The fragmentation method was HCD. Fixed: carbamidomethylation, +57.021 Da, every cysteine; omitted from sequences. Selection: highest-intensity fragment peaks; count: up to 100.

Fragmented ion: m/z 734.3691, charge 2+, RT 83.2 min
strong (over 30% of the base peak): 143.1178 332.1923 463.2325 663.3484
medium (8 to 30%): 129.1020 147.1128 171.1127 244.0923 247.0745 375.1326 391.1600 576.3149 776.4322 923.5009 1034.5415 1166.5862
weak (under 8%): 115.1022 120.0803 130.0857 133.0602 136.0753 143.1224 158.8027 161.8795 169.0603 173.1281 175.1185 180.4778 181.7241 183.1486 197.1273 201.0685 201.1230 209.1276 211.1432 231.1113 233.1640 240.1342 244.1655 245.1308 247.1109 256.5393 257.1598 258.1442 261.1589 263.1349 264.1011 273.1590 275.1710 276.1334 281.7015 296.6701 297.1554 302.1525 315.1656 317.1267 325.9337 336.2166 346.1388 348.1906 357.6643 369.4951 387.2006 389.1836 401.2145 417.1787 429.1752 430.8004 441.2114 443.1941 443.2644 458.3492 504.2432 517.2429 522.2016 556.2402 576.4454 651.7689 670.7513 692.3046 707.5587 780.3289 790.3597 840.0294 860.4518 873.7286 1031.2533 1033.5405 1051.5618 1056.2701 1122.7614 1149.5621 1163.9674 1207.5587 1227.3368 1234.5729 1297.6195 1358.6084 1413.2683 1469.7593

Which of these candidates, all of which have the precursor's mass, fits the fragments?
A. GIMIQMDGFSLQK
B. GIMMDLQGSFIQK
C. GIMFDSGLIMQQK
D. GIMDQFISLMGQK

Answer: D

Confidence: very strong, 99%
What each peak is:
147.1128,y1 +K
275.1710,y2 +Q
332.1923,y3 +G
463.2325,y4 +M
576.3149,y5 +L
663.3484,y6 +S
776.4322,y7 +I
923.5009,y8 +F
1051.5618,y9 +Q
1166.5862,y10 +D
1297.6195,y11 +M
171.1127,b2 +GI
302.1525,b3 +M
417.1787,b4 +D
692.3046,b6 +QF
129.1020,y1-H2O
130.0857,y1-NH3
257.1598,y2-H2O
258.1442,y2-NH3
315.1656,y3-NH3
1033.5405,y9-H2O
1034.5415,y9-NH3
1149.5621,y10-NH3
143.1178,a2
389.1836,a4
173.1281,IS-CO internal
201.1230,IS internal
233.1640,FI-CO internal
244.0923,DQ internal
245.1308,IM internal
247.0745,MD internal
261.1589,FI internal
276.1334,QF internal
317.1267,MGQ internal
348.1906,FIS internal
375.1326,MDQ internal
391.1600,DQF internal
504.2432,DQFI internal
522.2016,MDQF internal
120.0803,imm. F